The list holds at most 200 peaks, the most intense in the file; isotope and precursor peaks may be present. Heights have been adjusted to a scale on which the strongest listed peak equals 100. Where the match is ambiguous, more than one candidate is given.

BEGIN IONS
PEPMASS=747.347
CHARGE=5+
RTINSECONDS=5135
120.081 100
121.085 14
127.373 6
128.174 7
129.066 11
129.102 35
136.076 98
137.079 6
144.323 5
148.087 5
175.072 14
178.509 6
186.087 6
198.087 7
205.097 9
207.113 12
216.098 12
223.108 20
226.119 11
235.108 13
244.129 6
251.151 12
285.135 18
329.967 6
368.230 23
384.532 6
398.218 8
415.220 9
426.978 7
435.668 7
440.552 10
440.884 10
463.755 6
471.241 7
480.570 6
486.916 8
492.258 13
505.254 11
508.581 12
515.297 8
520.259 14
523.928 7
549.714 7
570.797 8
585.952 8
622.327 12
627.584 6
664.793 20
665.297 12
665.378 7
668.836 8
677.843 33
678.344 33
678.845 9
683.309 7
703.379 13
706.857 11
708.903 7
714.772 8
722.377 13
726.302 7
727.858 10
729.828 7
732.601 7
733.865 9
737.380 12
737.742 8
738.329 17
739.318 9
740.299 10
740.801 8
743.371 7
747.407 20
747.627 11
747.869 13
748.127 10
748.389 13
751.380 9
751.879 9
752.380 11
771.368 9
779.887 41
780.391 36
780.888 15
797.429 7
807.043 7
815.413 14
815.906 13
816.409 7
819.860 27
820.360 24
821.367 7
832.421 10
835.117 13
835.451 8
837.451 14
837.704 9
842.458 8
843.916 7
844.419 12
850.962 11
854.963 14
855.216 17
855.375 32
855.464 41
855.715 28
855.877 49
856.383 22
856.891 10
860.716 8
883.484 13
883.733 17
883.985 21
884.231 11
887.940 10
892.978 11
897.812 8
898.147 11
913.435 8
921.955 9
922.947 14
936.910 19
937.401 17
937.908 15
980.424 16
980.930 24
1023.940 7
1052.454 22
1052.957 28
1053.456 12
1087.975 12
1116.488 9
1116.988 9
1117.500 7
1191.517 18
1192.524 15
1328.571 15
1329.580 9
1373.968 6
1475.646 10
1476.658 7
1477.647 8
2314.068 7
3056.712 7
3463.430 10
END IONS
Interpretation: DKKYQNKYASQFGAGSSYAYFHDEDESTFHLV
Chance of being right: 98%
Not ruled out: none
Monoisotopic mass: 3731.6805 Da
Cleavages seen: 17 of 31
Protein match: Eukaryotic translation initiation factor 3 subunit D (LOC113492047, A0A7E5VA16)
Measured neutral mass: 3731.699 Da
Explained peaks:
ion	m/z
y3	368.230
y4	515.297
y6	703.379
y7	832.421
y10	1191.517
y11	1328.571
y11 2+	664.793
y12	1475.646
y12 2+	738.329
y13 2+	819.860
y14 2+	855.375
y15 2+	936.910
y16 2+	980.424
y17 2+	1023.940
y18 2+	1052.454
y19 2+	1087.975
y20 2+	1116.488
b2	244.129
b11 2+	677.843
b12 2+	751.380
b13 2+	779.887
b13 3+	520.259
b14 2+	815.413
b15 2+	843.916
b2-H2O	226.119
b11-H2O 2+	668.836
b13-NH3 2+	771.368
internal-GA	129.066
internal-SS	175.072
internal-GAG	186.087
internal-SQ-H2O	198.087
internal-FG	205.097
internal-YA-CO	207.113
internal-SQ	216.098
internal-YA	235.108
internal-HL	251.151
internal-FH	285.135
internal-FHL	398.218
immonium F	120.081
immonium Y	136.076
immonium F M+1	121.085
immonium Y M+1	137.079
y11 2+ M+1	665.297
b11 2+ M+1	678.344
b11 2+ M+2	678.845
b12 2+ M+1	751.879
b12 2+ M+2	752.380
b13 2+ M+1	780.391
b13 2+ M+2	780.888
y13 2+ M+1	820.360
b15 2+ M+1	844.419
y14 2+ M+1	855.877
y14 2+ M+2	856.383
y14 2+ M+3	856.891
y16 2+ M+1	980.930
y18 2+ M+1	1052.957
y18 2+ M+2	1053.456
y20 2+ M+1	1116.988
y10 M+1	1192.524
y11 M+1	1329.580
y12 M+1	1476.658

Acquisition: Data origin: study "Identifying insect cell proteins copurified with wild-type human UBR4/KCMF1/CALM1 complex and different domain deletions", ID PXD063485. Derived from Trichoplusia ni. Experimental condition: strain: High Five cells; material: purified recombinant human UBR4/KCMF1/CALM1 complex with copurified insect proteins; extract: HisTrap affinity and size-exclusion purification. Protease: Asp-N. Instrument = Orbitrap Exploris 480; fragmentation = HCD.